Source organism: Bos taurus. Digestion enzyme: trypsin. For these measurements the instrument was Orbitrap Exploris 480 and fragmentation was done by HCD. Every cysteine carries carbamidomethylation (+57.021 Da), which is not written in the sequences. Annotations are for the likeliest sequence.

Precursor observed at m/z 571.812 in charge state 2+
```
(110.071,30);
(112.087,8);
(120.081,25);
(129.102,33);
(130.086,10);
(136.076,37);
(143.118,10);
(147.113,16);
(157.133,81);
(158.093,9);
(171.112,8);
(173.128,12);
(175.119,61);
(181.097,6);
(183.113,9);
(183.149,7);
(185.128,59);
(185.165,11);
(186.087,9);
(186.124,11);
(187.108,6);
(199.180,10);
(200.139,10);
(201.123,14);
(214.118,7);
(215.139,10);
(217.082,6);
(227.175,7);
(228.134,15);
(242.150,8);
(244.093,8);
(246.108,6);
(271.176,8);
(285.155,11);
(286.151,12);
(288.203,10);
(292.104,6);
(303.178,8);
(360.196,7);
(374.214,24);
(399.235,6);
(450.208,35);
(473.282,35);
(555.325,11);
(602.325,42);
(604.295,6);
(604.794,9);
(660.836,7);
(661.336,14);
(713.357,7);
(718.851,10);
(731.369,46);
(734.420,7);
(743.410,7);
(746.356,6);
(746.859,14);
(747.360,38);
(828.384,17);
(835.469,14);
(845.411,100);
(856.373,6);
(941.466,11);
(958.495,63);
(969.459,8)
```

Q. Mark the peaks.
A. 112.087 immonium R-NH3, 143.118 int(VA-CO), 157.133 a2, 158.093 y1-NH3, 171.112 int(VA), 175.119 y1, 185.128 b2, 199.180 int(LL-CO), 200.139 int(LN-CO), 227.175 int(LL), 228.134 int(LN), 244.093 int(NE), 286.151 y2-NH3, 303.178 y2, 374.214 y3, 473.282 y4, 602.325 y5, 713.357 y6-H2O, 731.369 y6, 828.384 y7-NH3, 845.411 y7, 941.466 y8-NH3, 958.495 y8

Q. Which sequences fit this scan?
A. ALLNEEVAQR (99%)

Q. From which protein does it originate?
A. Lecithin retinol acyltransferase (LRAT, Q9BGL2), residues 135 to 144.